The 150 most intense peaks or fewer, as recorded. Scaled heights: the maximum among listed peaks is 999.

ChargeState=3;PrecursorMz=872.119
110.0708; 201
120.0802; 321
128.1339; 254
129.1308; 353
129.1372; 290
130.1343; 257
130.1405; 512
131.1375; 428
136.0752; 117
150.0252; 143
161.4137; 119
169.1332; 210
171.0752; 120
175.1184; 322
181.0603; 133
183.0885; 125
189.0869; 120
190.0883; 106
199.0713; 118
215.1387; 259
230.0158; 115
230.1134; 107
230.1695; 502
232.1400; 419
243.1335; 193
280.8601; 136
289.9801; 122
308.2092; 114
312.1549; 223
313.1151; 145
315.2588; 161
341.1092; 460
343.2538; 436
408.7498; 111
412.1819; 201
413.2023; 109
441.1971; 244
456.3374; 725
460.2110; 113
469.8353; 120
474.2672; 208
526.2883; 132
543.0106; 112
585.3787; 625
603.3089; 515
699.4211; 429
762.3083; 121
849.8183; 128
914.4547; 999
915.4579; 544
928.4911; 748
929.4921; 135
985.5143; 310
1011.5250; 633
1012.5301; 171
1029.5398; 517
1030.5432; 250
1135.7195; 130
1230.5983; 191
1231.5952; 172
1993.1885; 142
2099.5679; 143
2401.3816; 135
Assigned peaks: 175.1184 = y1 +R, 232.1400 = y2 +G, 474.2672 = y4 +LE, 603.3089 = y5 +E, 914.4547 = y8 +PVD, 1230.5983 = y11 +STQ, 343.2538 = b1 +[TMT6plex]-L, 456.3374 = b2 +I, 585.3787 = b3 +E, 699.4211 = b4 +N, 928.4911 = b6 +ND, 1029.5398 = b7 +T, 1011.5250 = b7-H2O, 315.2588 = a1, 171.0752 = ST-H2O internal, 189.0869 = ST internal, 215.1387 = TI internal, 230.1134 = TQ internal, 243.1335 = IE internal, 312.1549 = PVD internal, 441.1971 = PVDE internal, 230.1695 = tag ion, 128.1339 = tag reporter, 129.1308 = tag reporter, 129.1372 = tag reporter, 130.1343 = tag reporter, 130.1405 = tag reporter, 131.1375 = tag reporter, 915.4579 = y8 iso1, 929.4921 = b6 iso1, 1012.5301 = b7-H2O iso1, 1030.5432 = b7 iso1, 1231.5952 = y11 iso1
Peptide candidates:
#1 [TMT6plex]-LIENNDTILESTQPVDELEGR (0.99)
Mods: a TMT 6/10/11-plex tag on the N-terminus
Formula: C108[13C]4H185N28[15N]O42
Theoretical neutral mass: 2613.3336 Da
Intensity explained: 72%
Bonds covered: 12 of 20
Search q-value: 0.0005
Taxon: Homo sapiens

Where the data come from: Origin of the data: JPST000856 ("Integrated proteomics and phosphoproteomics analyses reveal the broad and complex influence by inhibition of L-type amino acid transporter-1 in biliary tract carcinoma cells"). Sample species: Homo sapiens. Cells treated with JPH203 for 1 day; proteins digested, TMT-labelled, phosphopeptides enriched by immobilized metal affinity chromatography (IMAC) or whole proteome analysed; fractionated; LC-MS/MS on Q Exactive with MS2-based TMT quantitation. Conditions of this sample: strain: KKU-100; material: biliary tract cancer cells; extract: whole proteome. Proteins were cut into peptides with trypsin. The instrument used was Q Exactive.